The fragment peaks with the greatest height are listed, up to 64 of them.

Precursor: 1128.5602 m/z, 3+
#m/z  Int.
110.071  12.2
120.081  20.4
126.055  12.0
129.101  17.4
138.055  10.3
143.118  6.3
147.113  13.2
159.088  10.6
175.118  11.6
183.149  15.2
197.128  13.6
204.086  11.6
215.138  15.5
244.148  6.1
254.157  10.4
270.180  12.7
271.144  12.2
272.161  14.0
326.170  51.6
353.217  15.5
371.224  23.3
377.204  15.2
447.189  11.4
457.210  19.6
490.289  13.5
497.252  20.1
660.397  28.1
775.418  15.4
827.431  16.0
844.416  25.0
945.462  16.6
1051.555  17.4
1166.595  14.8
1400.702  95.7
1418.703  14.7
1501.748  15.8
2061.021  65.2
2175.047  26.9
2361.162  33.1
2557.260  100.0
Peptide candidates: {"VGITPLDMPVWNPSFDITPHDYIDGIITEK": "good, 90%"}
PTMs: none | Molecular formula: C156H235N35O47S | Mass error: -6.1 ppm | Bond coverage: 15 of 29 | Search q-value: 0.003 | Neutral mass: 3382.659 Da | Order taken from the database: V1-I3, P5-M8, P9-V10, P13-I17, P19-H20, Y22-I23, G25-I26, T28-E29
Assignments:
- 147.113: y1 +K
- 377.204: y3 +TE
- 490.289: y4 +I
- 660.397: y6 +GI
- 775.418: y7 +D
- 1051.555: y9 +YI
- 1166.595: y10 +D
- 1400.702: y12 +PH
- 1501.748: y13 +T
- 2061.021: y18
- 2175.047: y19 +N
- 2361.162: y20 +W
- 2557.260: y22 +PV
- 270.180: b3 +VGI
- 371.224: b4 +T
- 827.431: b8
- 353.217: b4-H2O
- 129.101: a2
- 197.128: int PV
- 215.138: int IT
- 272.161: int GIT
- 326.170: int PLD
- 447.189: int PSFD
- 457.210: int PLDM
- 497.252: int PVWN
- 110.071: imm. H
- 120.081: imm. F

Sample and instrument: The protease used was trypsin.